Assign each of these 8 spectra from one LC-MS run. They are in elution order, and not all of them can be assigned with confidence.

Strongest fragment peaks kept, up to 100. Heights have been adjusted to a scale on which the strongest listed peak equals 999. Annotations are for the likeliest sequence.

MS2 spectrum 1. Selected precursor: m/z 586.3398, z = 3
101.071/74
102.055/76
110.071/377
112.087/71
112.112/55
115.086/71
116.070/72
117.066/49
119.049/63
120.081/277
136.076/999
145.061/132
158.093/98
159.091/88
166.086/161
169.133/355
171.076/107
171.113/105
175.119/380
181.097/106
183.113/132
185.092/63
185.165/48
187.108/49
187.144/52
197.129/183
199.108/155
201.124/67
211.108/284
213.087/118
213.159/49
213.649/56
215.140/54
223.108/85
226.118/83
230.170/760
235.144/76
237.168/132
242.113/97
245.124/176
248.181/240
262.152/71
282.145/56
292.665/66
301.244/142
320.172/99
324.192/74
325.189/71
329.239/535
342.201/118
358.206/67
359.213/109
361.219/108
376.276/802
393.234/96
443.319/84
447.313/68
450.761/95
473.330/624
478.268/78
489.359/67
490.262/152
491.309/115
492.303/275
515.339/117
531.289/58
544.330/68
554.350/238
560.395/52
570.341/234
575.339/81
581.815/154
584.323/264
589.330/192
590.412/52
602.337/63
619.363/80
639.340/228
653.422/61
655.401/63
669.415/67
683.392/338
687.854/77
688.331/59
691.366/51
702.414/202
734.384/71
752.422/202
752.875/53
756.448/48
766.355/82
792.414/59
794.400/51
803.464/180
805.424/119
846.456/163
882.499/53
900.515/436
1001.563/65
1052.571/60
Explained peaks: {"y1": 175.119, "y2": 262.152, "y3": 361.219, "y4": 490.262, "y5": 589.330, "y6": 702.414, "y7": 803.464, "y8": 900.515, "y8++": 450.761, "y9": 1001.563, "b1": 329.239, "b3": 570.341, "b4": 669.415, "b5": 756.448, "y1-NH3": 158.093, "y2-NH3": 245.124, "y7-H2O++": 393.234, "y8-H2O": 882.499, "a1": 301.244, "int LVE-H2O": 324.192, "int LVE": 342.201, "imm(Q)": 101.071, "imm(E)": 102.055, "imm(R-NH3)": 112.087, "whole tag": 230.170}
Proposed sequence: [+229.1629]-VP[+15.9949]QVSTPTLVEVSR (confidence 60%)

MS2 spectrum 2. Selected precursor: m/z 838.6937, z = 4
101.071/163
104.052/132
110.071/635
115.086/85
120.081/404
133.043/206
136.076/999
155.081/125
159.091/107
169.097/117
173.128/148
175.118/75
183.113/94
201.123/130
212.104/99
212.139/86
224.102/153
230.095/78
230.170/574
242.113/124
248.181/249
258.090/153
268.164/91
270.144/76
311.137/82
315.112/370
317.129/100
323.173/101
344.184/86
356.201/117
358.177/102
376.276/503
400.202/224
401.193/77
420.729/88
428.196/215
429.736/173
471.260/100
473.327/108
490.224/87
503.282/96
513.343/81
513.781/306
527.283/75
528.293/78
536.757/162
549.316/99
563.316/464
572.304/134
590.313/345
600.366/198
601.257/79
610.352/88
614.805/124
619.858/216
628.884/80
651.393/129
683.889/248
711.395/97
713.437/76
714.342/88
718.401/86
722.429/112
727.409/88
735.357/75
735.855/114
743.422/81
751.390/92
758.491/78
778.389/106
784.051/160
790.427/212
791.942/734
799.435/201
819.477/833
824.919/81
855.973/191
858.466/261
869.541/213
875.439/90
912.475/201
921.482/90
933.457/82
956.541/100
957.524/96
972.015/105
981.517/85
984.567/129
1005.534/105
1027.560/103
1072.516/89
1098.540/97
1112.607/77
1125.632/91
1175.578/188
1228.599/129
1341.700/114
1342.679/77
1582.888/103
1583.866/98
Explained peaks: {"y1": 376.276, "y2": 513.343, "y3": 600.366, "y4": 713.437, "y6": 869.541, "y7": 984.567, "y8": 1112.607, "y11++": 743.422, "y12": 1582.888, "y12++": 791.942, "y12+++": 528.293, "y16++": 1005.534, "y18+++": 727.409, "b2": 503.282, "b3": 590.313, "b6": 912.475, "b7": 1072.516, "b9": 1228.599, "b10": 1341.700, "b3-H2O": 572.304, "int GLP": 268.164, "int PC[+57.0215]G": 315.112, "int C[+57.0215]VG": 317.129, "int PPQ": 323.173, "int PPY": 358.177, "int GLPC[+57.0215]": 428.196, "int LPPY": 471.260, "int PPYIQN[+0.9840]": 714.342, "imm(Q)": 101.071, "imm(H)": 110.071, "imm(C(cam))": 133.043, "imm(Y)": 136.076, "imm(W)": 159.091, "whole tag": 230.170}
Proposed sequence: [+229.1629]-WSSPPQC[+57.0215]VGLPC[+57.0215]GLPPYIQN[+0.9840]GVISHK[+229.1629] picked at isotope +1 (confidence 90%)

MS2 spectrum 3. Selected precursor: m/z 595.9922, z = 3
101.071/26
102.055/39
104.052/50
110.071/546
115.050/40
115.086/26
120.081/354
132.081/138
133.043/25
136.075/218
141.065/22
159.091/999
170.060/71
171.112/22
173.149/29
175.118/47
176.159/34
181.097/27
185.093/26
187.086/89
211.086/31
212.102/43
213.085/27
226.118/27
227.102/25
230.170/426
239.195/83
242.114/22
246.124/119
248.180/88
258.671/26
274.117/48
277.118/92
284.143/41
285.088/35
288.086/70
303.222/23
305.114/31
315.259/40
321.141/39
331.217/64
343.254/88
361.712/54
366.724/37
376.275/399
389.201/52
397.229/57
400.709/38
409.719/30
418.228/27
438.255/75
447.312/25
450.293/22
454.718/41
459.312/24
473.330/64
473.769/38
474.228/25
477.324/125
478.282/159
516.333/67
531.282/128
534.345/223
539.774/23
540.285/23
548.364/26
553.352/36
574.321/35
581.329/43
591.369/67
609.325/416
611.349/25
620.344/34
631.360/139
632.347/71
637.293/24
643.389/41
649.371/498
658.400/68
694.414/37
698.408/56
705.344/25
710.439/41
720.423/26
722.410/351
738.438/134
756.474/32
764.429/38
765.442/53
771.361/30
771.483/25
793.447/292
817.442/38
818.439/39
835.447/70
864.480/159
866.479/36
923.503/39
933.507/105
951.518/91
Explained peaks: {"y1": 376.275, "y2": 477.324, "y3": 534.345, "y4": 649.371, "y5": 835.447, "y5++": 418.228, "b1": 331.217, "b2": 478.282, "b3": 609.325, "b4": 722.410, "b5": 793.447, "b6": 864.480, "b7": 951.518, "y2-H2O": 459.312, "y3-H2O": 516.333, "y3-H2O++": 258.671, "y4-H2O": 631.360, "y4-NH3": 632.347, "y5-H2O": 817.442, "y5-NH3++": 409.719, "b7-H2O": 933.507, "a1": 303.222, "a2": 450.293, "a3": 581.329, "a4": 694.414, "int SW-CO": 246.124, "int SW": 274.117, "imm(M)": 104.052, "imm(F)": 120.081, "imm(W)": 159.091, "whole tag": 230.170, "y5-H2O isotope": 818.439}
Proposed sequence: [+229.1629]-TFMLAASWN[+0.9840]GTK[+229.1629] (confidence 90%)

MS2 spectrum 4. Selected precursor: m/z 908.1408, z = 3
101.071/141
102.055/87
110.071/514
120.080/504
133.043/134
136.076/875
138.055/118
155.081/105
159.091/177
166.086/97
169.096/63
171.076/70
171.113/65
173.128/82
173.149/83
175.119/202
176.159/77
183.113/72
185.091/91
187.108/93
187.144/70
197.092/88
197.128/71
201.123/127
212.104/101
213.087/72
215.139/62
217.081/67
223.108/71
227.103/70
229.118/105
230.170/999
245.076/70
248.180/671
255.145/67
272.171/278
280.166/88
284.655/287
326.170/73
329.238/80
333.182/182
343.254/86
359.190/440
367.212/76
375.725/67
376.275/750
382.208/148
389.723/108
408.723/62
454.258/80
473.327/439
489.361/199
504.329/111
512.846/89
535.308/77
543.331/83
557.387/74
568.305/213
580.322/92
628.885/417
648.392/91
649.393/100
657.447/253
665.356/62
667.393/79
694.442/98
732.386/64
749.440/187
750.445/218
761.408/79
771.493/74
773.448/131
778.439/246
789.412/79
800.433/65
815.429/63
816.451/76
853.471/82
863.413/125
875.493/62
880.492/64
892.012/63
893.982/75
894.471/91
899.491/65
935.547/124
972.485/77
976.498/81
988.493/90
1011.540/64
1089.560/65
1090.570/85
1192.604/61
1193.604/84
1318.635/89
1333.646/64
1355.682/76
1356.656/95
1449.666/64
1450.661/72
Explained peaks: {"y1": 175.119, "y2": 272.171, "y12": 1318.635, "y13": 1449.666, "y18++": 972.485, "b2": 454.258, "b3": 568.305, "b3++": 284.655, "b4": 665.356, "b4++": 333.182, "b5": 778.439, "b5++": 389.723, "b6": 875.493, "b9++": 580.322, "y2-NH3": 255.145, "b5-NH3": 761.408, "a5": 750.445, "int PGVQ": 382.208, "imm(Q)": 101.071, "imm(E)": 102.055, "imm(H)": 110.071, "imm(F)": 120.080, "whole tag": 230.170, "y13 isotope": 1450.661}
Proposed sequence: [+229.1629]-SHNPIPGVQLMGMGFHFLAGEPR picked at isotope +1 (confidence 99%)

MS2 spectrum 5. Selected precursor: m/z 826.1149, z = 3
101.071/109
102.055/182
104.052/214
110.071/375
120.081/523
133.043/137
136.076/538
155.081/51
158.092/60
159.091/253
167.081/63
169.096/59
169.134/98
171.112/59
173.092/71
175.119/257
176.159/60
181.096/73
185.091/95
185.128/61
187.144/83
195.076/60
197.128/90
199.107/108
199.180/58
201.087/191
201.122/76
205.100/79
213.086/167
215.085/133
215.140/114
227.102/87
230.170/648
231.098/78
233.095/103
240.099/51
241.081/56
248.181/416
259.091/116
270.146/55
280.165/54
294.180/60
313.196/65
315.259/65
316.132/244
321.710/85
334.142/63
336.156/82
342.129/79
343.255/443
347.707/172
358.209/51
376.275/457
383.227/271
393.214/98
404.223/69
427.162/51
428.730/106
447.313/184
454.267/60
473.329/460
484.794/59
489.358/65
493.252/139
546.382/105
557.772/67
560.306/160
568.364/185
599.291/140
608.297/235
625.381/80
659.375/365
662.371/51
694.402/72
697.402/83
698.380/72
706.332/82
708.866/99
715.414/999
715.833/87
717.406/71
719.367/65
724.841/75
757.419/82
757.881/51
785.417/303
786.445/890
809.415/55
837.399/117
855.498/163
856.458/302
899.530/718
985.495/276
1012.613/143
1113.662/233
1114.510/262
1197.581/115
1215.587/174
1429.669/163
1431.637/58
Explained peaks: {"y1": 175.119, "y4": 404.223, "y7": 715.414, "y7++": 358.209, "y8": 786.445, "y9": 899.530, "y10": 1012.613, "y11": 1113.662, "b1": 343.255, "b3": 568.364, "b4": 625.381, "b5": 785.417, "b6": 856.458, "b7": 985.495, "b9": 1215.587, "y1-NH3": 158.092, "y7-H2O": 697.402, "y7-NH3": 698.380, "b9-H2O": 1197.581, "a1": 315.259, "a5": 757.419, "int APT": 270.146, "int LAPT": 383.227, "int PTLAA": 454.267, "imm(Q)": 101.071, "imm(E)": 102.055, "imm(M)": 104.052, "imm(C(cam))": 133.043, "whole tag": 230.170}
Proposed sequence: [+229.1629]-LPQGC[+57.0215]AEQ[+0.9840]TM[+15.9949]TLLAPTLAASR picked at isotope +1 (confidence 85%)

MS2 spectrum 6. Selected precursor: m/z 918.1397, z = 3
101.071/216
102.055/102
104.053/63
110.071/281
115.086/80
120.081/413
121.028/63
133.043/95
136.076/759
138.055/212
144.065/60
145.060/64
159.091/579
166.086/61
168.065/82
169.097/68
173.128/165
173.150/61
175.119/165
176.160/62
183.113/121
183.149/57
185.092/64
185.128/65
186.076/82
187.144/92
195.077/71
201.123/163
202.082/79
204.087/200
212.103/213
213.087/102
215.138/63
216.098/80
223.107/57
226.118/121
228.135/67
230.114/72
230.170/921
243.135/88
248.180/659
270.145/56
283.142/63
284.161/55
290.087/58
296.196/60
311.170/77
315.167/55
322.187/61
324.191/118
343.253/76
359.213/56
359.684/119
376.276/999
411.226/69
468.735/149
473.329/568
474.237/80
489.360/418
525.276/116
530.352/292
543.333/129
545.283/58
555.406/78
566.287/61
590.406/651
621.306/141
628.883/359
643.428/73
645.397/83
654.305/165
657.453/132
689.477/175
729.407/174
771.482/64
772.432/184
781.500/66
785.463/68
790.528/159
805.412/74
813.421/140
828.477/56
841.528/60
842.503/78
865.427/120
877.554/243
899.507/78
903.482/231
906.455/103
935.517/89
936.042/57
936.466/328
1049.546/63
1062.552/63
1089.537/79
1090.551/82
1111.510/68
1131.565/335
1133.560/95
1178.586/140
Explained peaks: {"y1": 376.276, "y2": 473.329, "y3": 530.352, "y5": 805.412, "y6": 906.455, "y8": 1131.565, "y8++": 566.287, "b2": 474.237, "b3": 621.306, "b5": 865.427, "b6": 936.466, "b7": 1049.546, "b8": 1178.586, "imm(Q)": 101.071, "imm(E)": 102.055, "imm(F)": 120.081, "imm(C(cam))": 133.043, "whole tag": 230.170}
Proposed sequence: [+229.1629]-DEFPFALEVQTLPQTC[+57.0215]DGPK[+229.1629] picked at isotope +2 (confidence 55%); [+229.1629]-DEFPFALEVQ[+0.9840]TLPQTC[+57.0215]DGPK[+229.1629] picked at isotope +1 (confidence 40%)

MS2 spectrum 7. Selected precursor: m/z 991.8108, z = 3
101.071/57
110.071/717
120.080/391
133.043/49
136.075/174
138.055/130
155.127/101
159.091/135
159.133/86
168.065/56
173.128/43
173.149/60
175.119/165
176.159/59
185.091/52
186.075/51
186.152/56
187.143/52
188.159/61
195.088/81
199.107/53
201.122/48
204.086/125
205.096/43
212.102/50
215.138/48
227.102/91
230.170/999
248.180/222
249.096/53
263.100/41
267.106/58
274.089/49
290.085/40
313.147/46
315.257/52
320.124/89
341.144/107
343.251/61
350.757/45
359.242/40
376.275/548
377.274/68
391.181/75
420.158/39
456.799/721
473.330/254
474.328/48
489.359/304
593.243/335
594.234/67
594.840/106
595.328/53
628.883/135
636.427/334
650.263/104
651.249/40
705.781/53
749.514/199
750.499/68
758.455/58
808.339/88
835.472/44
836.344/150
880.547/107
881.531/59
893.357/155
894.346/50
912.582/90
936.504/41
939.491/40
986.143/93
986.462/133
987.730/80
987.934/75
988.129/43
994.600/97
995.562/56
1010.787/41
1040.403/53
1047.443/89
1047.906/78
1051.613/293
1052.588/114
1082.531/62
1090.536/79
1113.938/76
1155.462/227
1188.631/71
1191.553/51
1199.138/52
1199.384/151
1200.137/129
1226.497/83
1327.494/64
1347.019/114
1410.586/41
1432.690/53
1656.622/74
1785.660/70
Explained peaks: no assignments
Proposed sequence: unidentified

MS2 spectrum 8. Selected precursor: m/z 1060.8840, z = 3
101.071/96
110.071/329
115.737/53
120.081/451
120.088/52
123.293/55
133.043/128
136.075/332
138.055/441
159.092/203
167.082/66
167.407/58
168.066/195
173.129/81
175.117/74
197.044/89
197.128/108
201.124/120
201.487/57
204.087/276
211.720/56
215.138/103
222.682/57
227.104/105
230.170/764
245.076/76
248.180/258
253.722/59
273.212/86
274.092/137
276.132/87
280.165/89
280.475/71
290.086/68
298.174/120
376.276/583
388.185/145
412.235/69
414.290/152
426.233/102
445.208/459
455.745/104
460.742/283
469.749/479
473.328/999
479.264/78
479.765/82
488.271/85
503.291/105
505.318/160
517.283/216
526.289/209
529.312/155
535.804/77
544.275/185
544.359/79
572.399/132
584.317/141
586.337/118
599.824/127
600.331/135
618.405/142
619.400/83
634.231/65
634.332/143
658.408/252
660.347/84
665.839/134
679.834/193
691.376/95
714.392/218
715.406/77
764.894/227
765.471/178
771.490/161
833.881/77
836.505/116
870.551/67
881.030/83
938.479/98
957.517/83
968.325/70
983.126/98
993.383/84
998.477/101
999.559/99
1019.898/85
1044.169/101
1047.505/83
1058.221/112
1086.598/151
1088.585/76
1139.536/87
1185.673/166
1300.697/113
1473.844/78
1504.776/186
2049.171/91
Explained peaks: {"y1": 376.276, "y2": 505.318, "y3": 618.405, "y4": 765.471, "y5": 836.505, "y6": 999.559, "y7": 1086.598, "y8": 1185.673, "y9": 1300.697, "y11": 1504.776, "b2": 414.290, "b3": 529.312, "b4": 586.337, "b5": 714.392, "b6++": 426.233, "b7": 938.479, "b7++": 469.749, "b8++": 526.289, "b9++": 599.824, "b10++": 679.834, "b12++": 764.894, "b17++": 1047.505, "b7-H2O++": 460.742, "b8-H2O++": 517.283, "a1": 273.212, "imm(Q)": 101.071, "imm(H)": 110.071, "imm(F)": 120.081, "imm(C(cam))": 133.043, "imm(Y)": 136.075, "whole tag": 230.170, "b9++ isotope": 600.331}
Proposed sequence: [+229.1629]-AIN[+0.9840]GQHSLFC[+57.0215]LGFGFDVSYAFLEK[+229.1629] picked at isotope +1 (confidence 90%)

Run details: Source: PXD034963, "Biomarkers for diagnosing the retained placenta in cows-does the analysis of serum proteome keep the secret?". The sample analysed here came from Bos taurus. Conditions of this sample: material: serum; time: 12-24 h after calving; mixed groups: retained placenta and physiologic puerperium samples plus pooled internal standard. Enzyme: trypsin. The instrument in this experiment was Q Exactive.